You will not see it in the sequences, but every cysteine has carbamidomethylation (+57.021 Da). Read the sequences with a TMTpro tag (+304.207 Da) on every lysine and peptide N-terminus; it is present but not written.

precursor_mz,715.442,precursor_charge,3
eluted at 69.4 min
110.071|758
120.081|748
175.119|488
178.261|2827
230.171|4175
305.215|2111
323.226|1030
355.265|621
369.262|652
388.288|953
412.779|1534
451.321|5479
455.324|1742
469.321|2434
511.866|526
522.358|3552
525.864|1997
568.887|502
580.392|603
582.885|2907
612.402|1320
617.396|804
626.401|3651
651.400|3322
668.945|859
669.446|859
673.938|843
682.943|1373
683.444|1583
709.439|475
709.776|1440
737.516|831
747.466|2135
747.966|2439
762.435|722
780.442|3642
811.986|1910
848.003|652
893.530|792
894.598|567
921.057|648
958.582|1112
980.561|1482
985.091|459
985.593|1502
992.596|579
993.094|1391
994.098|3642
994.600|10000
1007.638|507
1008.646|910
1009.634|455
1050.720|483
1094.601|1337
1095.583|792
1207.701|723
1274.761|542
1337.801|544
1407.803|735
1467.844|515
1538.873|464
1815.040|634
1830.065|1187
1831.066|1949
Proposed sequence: KSLLNSLEEAK, 0.99
Modified residues: only the fixed ones
Formula: C77[13C]21H169N17[15N]6O28
Intensity explained: 50%
Backbone bonds with an ion: 10 of 10
Protein's organism: Mus musculus
Neutral mass: 2143.304 Da
Annotation:
305.215 → intact tag
369.262 → b1^2
412.779 → b2^2
451.321 → y1
469.321 → b3^2
522.358 → y2
525.864 → b4^2
582.885 → b5^2
617.396 → b6-H2O^2
626.401 → b6^2
651.400 → y3
673.938 → b7-H2O^2
682.943 → b7^2
683.444 → b7^2+i
709.439 → prec-H2O^3
737.516 → b1
747.466 → b8^2
747.966 → b8^2+i
762.435 → y4-H2O
780.442 → y4
811.986 → b9^2
893.530 → y5
980.561 → y6
1050.720 → b4
1094.601 → y7
1407.803 → y10

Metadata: Organism of origin: Mus musculus. Conditions of this sample: material: heart. Proteins were subjected to digestion with trypsin. Data were collected with HCD fragmentation on Orbitrap Fusion Lumos.